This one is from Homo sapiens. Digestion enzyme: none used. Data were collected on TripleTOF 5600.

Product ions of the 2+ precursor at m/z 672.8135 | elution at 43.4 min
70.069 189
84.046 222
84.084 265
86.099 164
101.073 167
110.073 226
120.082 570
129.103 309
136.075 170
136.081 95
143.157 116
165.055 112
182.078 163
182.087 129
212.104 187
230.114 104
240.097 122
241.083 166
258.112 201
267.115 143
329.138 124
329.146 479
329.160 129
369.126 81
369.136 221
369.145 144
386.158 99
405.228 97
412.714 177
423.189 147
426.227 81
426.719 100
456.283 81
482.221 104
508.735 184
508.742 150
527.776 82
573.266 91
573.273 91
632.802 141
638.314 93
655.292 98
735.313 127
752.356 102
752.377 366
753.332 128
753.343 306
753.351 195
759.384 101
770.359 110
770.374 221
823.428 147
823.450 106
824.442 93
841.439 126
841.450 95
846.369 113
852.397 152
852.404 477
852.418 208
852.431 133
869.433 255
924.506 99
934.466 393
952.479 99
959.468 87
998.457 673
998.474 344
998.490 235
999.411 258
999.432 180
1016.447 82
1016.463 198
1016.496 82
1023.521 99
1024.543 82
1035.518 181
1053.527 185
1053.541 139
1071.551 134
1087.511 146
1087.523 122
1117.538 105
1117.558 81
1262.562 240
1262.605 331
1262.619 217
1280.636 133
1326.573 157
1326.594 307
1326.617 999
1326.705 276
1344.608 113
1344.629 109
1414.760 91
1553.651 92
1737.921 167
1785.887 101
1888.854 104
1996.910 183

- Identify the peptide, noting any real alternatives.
  QEQLRDVM[Oxidation]FY (confident)

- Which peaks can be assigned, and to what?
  {"86.099": "imm(L/I)", "120.082": "imm(F)", "136.075": "imm(Y)", "182.078": "y1", "230.114": "a2", "240.097": "b2-H2O", "241.083": "b2-NH3", "258.112": "b2", "329.146": "y2", "369.136": "b3-NH3", "386.158": "b3", "426.227": "b7-H2O²⁺", "426.719": "b7-NH3²⁺", "482.221": "b4-NH3", "508.742": "b8²⁺", "573.273": "b9-H2O²⁺", "638.314": "b5-NH3", "752.377": "b6-H2O", "753.351": "b6-NH3", "770.374": "b6", "841.450": "a7", "846.369": "y6", "852.418": "b7-NH3", "869.433": "b7", "952.479": "b8-CH4SO", "959.468": "y7", "998.474": "b8-H2O", "999.432": "b8-NH3", "1016.496": "b8", "1023.521": "y8-CH4SO", "1087.523": "y8", "1344.608": "prec"}

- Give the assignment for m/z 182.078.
  m/z: 182.078 | Ion: y1 | Description: the last residue (Y), charge 1+

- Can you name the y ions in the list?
  y1, y2, y6, y7 and y8.

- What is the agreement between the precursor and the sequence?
  The theoretical value, m/z 672.8163, yields a relative error of -4.1 ppm.

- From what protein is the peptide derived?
  BRCA1-associated protein (BRAP, Q7Z569), residues 530 to 539.